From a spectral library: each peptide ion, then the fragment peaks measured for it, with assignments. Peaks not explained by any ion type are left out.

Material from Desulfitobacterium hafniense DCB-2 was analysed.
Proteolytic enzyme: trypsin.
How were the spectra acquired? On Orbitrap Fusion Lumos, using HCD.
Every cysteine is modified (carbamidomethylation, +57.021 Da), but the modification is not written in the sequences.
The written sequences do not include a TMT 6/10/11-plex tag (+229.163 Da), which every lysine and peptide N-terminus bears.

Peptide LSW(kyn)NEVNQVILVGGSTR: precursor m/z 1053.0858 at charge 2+
158.093	9	y1-NH3
175.120	23	y1
230.171	100	tag ion
243.110	14	NQ internal
259.141	10	y2-NH3
315.261	35	a1
342.178	16	VNQ internal
343.256	41	b1
420.222	10	y4
430.288	18	b2
460.217	10	y5-NH3
477.244	26	y5
576.311	17	y6
620.365	23	b3
689.396	37	y7
716.396	11	b4-H2O
734.408	21	b4
802.482	23	y8
835.455	27	a5
863.451	54	b5
901.552	14	y9
962.518	45	b6
1029.607	12	y10
1044.573	14	prec-NH3^2
1076.563	41	b7
1143.650	31	y11
1204.621	40	b8
1242.722	36	y12
1286.665	9	b9-NH3
1303.692	18	b9
1371.766	19	y13
1416.770	12	b10
1485.808	16	y14
1658.859	12	y15-NH3
1762.913	15	y16
How sure: 90%

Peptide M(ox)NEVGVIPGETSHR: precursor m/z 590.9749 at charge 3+
110.072	27	H immonium
155.082	6	PG internal
175.120	21	y1
230.171	12	tag ion
392.193	21	y7^2
491.251	7	b2
500.260	12	y4
556.296	9	b3-CH4SO
620.294	19	b3
629.303	6	y5
655.365	7	b4-CH4SO
686.325	31	y6
712.386	33	b5-CH4SO
719.363	10	b4
748.387	6	a5
766.352	8	y7-NH3
776.384	63	b5
783.377	100	y7
811.455	23	b6-CH4SO
847.458	11	a6
875.453	37	b6
896.462	5	y8
924.538	6	b7-CH4SO
How sure: 99%